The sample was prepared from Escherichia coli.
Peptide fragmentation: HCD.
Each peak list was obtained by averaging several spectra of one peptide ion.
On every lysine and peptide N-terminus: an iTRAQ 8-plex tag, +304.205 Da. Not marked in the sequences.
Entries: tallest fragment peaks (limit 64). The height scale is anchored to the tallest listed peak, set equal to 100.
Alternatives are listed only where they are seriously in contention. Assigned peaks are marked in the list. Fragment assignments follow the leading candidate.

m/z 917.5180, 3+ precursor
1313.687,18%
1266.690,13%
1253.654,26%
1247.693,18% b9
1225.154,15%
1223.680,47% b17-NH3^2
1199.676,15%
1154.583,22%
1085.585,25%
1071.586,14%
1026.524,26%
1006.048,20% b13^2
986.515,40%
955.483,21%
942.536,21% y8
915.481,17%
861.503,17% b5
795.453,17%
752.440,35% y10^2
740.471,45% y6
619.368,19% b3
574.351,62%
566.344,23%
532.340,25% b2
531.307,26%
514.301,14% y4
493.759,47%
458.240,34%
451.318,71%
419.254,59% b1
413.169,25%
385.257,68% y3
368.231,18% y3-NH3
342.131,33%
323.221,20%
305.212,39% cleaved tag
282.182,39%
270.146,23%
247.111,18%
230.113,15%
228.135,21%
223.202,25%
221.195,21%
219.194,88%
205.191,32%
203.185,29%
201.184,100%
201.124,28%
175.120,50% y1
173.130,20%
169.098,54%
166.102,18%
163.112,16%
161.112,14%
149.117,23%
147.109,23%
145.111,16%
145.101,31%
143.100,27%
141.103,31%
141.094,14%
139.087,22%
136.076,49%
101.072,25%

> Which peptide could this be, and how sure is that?
1) NLSLESAIDKESDLLEPLR, firm

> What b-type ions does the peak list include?
b1, b2, b3, b5, b9 and b13.

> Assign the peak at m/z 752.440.
m/z 752.440 = y10^2; the last 10 residues (KESDLLEPLR), charge 2+.